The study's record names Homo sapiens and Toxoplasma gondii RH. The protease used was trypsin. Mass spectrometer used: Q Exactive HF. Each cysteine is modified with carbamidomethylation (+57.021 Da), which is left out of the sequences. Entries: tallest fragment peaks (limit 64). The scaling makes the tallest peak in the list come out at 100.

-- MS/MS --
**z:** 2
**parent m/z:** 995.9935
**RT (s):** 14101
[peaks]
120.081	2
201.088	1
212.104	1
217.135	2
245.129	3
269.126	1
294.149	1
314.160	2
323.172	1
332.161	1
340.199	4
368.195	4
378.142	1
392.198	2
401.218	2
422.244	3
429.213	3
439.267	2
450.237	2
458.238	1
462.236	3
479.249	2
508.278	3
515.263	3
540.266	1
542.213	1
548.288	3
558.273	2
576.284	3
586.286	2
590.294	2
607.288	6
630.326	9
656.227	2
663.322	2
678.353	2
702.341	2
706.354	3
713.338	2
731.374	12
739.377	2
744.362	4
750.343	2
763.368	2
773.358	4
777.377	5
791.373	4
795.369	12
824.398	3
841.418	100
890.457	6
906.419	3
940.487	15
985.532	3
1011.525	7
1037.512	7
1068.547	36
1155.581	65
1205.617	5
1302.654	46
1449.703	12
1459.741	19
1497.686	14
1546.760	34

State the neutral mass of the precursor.
1989.972 Da, obtained as 2 × (m/z − 1.00728).

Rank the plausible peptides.
[Acetyl]-AFPSPFFSGAVPSAAGGPER - 0.99

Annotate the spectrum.
120.081  Imm-F
212.104  int. GGP
217.135  int. FP-CO
245.129  int. FP
332.161  int. FPS
392.198  int. PFF
401.218  y3
429.213  int. FPSP
458.238  y4
462.236  y10-NH3++
515.263  y5
576.284  int. PSPFF
586.286  y6
607.288  int. PFFSGA
744.362  y8
824.398  y9-NH3
841.418  y9
940.487  y10
1011.525  y11
1068.547  y12
1155.581  y13
1302.654  y14
1449.703  y15
1546.760  y16